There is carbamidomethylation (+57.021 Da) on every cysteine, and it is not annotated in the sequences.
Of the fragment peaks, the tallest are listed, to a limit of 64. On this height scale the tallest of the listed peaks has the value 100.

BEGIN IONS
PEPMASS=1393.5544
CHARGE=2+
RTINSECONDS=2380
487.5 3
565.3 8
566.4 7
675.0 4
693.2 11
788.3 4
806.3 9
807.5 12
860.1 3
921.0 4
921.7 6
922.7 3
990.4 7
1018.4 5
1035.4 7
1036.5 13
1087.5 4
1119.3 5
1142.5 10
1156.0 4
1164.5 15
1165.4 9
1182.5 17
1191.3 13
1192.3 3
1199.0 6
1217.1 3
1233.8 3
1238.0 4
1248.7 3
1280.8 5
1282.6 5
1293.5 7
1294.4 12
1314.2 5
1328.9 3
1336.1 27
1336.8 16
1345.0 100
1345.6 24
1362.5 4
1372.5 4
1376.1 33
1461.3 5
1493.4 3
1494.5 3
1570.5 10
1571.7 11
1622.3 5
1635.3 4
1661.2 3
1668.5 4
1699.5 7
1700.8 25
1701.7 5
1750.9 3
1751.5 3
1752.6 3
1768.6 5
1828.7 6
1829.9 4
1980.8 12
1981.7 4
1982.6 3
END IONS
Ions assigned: {"y5+": 565.3, "y6+": 693.2, "y7-H2O+": 788.3, "y7+": 806.3, "b8-H3PO4+": 860.1, "y9-NH3+": 1018.4, "y9+": 1035.4, "b9+": 1087.5, "y10+": 1164.5, "y10+ iso1": 1165.4, "y20++": 1191.3, "y11+": 1293.5, "prec-H3PO4++": 1345.0, "b11-NH3+": 1362.5, "b12+": 1493.4, "b12+ iso1": 1494.5, "y13+": 1570.5, "y13+ iso1": 1571.7, "y14+": 1699.5, "b14+": 1751.5, "b14+ iso1": 1752.6, "y15+": 1828.7, "y15+ iso1": 1829.9, "b16+": 1980.8, "b16+ iso1": 1981.7}
Top hit: YLEAANS(ph)EEEYNEENDIQSESSR - 80% or Y(ph)LEAANSEEEYNEENDIQSESSR - 15%
Precursor neutral mass: 2785.094 Da

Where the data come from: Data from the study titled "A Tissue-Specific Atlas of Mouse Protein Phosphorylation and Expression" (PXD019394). Origin (species): Mus musculus. The sample: run type: fraction series; material: testis; extract: phosphopeptides, SCX-IMAC enrichment; fraction: 3. The peptides result from digestion with trypsin. Instrument: LTQ Orbitrap (fragmentation by CID). Expect fragment mass errors of up to 0.5 m/z.